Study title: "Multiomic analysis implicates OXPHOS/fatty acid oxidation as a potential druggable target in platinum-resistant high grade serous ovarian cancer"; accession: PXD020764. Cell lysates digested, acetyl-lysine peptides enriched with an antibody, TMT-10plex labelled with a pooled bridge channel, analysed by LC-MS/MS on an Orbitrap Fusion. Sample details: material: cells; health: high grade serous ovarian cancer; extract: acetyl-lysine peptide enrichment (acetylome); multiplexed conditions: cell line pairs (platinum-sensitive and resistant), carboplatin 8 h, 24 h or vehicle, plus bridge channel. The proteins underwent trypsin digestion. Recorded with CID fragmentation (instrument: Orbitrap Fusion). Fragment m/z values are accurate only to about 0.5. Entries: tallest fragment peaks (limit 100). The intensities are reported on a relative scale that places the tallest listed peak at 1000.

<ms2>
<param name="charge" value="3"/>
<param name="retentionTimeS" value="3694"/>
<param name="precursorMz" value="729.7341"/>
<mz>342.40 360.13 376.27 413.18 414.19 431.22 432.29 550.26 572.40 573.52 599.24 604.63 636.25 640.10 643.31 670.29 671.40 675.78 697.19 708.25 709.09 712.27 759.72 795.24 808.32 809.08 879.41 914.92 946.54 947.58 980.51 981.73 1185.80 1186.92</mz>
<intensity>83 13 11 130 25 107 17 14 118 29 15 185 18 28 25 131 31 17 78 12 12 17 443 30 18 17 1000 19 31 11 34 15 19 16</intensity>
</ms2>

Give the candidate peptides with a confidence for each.
[Acetyl]-SETAPAAPAAAPPAEK[Acetyl]APVK[TMT6plex]
ID confidence: 99%

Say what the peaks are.
879.41 is y16^2, 759.72 is y13^2, 604.63 is y9^2 or y17-17^3, 670.29 is b7, 413.18 is b4-18, 572.40 is y3, 431.22 is b4, 980.51 is b11, 671.40 is b7 iso1, 795.24 is y14^2, 573.52 is y3 iso1, 640.10 is y10^2, 643.31 is y4, 414.19 is b4-18 iso1, 432.29 is b4 iso1, 599.24 is b6, 360.13 is b3

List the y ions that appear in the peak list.
y3, y4, y10, y13, y14 and y16.

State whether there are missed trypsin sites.
None present.

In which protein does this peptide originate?
Histone H1.2 (H1-2, P16403), residues 2 to 21.

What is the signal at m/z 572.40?
mz=572.40; ion=y3; description=the last 3 residues (PVK), charge 1+